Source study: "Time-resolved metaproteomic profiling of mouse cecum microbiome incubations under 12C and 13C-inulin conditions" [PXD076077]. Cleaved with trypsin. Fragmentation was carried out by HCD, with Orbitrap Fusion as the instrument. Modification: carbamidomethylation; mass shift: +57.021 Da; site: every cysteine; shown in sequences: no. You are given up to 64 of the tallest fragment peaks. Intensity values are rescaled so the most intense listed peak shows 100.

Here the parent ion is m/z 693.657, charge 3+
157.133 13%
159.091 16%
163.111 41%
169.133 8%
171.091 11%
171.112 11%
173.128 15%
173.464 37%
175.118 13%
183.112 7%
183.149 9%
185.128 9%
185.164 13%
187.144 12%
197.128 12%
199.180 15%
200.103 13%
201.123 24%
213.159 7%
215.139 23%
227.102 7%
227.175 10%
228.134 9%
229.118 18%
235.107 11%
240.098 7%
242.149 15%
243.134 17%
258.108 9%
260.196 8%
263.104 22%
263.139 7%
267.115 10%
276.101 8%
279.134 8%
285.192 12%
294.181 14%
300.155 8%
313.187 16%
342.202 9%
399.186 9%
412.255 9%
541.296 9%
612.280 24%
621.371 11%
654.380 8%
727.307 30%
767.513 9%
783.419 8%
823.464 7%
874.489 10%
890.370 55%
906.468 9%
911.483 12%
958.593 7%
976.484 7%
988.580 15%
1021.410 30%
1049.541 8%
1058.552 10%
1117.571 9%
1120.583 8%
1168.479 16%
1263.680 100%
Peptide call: AGALVEIEQFMYDGCTFK
ID confidence: 99%
Close rivals: none
Formula: C93H139N21O29S2 | Share of listed intensity explained: 30% | Bond coverage: 12 of 17 | Precursor neutral mass: 2077.949 Da
Fragment annotation: b3 = 200.103; int. GAL = 242.149; a4 = 285.192; y2 = 294.181; b4 = 313.187; int. LVE = 342.202; b5 = 412.255; b6 = 541.296; y5 = 612.280; b7 = 654.380; y6 = 727.307; b8 = 783.419; y7 = 890.370; b9 = 911.483; y8 = 1021.410; b10 = 1058.552; y9 = 1168.479